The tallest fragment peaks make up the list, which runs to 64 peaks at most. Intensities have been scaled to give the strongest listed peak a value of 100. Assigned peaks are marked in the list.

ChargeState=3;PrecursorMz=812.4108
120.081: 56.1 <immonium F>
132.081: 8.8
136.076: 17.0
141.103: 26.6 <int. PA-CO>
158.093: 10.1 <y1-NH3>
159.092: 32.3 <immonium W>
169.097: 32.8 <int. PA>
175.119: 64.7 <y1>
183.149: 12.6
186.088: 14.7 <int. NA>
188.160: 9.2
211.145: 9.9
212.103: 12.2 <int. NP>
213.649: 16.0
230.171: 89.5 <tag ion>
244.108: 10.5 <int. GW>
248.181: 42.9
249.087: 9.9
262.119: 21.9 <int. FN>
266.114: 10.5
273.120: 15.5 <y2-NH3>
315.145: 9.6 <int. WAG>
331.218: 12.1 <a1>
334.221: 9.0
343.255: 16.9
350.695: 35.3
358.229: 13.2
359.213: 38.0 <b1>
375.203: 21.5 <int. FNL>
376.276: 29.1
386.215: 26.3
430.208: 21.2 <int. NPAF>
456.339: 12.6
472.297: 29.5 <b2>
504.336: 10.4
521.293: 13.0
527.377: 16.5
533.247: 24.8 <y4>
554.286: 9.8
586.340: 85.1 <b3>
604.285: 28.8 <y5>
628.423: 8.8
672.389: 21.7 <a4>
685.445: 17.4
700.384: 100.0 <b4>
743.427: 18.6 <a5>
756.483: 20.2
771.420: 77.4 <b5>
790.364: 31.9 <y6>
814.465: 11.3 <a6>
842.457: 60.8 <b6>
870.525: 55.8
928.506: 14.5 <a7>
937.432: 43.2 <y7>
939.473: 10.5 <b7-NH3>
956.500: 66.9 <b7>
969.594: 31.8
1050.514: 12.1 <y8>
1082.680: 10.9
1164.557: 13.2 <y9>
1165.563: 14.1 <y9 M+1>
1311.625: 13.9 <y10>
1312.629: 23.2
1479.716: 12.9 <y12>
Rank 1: [TMT6plex]-ELNNAANPAFNLFWAGWDR (99%)
Modifications: a TMT 6/10/11-plex tag on the N-terminus; Theoretical neutral mass: 2434.2021 Da; Mass error: +3.5 ppm; Bonds covered: 15 of 18; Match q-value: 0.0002; Measured neutral mass: 2434.211 Da; Peptide ends: one end was not made by the enzyme; Stretches of unproven order: P8-A9, G16-D18

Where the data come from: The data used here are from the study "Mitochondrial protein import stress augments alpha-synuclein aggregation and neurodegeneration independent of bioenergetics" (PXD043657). The sample was prepared from Mus musculus. Recorded for this sample: material: spinal cord, Triton X-100 insoluble fraction; extract: 0.5% Triton X-100 insoluble fraction. Digestion protease: trypsin. Note that the instrument was Orbitrap Fusion Lumos.